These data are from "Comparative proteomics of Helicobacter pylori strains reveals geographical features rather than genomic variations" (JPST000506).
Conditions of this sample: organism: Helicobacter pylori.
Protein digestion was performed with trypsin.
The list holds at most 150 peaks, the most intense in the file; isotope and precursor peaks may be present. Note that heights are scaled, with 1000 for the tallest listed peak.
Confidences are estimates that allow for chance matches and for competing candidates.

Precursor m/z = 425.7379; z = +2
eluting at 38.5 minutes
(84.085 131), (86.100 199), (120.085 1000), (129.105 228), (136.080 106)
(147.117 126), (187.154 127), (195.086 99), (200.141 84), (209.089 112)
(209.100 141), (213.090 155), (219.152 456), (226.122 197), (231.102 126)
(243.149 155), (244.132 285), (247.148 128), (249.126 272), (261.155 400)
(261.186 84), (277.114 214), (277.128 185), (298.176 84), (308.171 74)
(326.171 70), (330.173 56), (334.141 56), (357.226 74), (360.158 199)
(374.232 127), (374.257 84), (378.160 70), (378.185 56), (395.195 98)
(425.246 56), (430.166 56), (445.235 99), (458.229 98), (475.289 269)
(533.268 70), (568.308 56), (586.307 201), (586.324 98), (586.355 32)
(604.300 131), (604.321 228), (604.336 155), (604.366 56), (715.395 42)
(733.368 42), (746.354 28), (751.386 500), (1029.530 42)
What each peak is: 261.155 (y2 +NK) | 374.232 (y3 +L) | 475.289 (y4 +T) | 604.336 (y5 +E) | 751.386 (y6 +F) | 247.148 (b2 +VF) | 244.132 (y2-NH3) | 586.324 (y5-H2O) | 219.152 (a2)
Peptide call: VFETLNK
Estimated confidence: firm, 99%
Calculated monoisotopic mass: 849.4596 Da | Precursor error: +1.9 ppm | Cleavages seen: 5 of 6 | Precursor neutral mass: 849.461 Da | Residues whose order the peaks leave open: N6-K7